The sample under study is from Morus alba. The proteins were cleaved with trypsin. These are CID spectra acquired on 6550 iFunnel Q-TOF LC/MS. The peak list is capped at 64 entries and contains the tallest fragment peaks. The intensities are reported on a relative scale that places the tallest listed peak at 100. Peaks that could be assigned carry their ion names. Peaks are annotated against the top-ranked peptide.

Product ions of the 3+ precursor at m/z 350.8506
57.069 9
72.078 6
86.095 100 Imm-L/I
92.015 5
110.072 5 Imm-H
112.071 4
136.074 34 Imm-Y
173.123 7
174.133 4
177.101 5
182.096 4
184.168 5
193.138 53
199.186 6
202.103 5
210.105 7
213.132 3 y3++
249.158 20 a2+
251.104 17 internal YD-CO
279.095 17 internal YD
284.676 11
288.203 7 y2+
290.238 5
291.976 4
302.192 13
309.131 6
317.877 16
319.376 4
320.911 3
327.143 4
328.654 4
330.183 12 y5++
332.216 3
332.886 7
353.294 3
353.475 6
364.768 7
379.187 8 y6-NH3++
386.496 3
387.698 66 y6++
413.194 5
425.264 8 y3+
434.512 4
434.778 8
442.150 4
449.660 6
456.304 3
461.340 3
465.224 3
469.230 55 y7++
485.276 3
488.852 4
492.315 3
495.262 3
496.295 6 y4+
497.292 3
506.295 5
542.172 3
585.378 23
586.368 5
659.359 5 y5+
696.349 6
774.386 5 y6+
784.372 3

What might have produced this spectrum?
1. LYDYAHIR, 99%

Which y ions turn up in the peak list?
y2, y3, y4, y5, y6 and y7.

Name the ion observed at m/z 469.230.
At m/z 469.230 the ion is y7++, which denotes the last 7 residues (YDYAHIR), charge 2+.

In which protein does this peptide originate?
Serine hydroxymethyltransferase (L484_025550, W9RZN3, Morus notabilis), residues 219 to 226.

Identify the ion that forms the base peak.
The m/z 86.095 peak is Imm-L/I, meaning the immonium ion of leucine or isoleucine.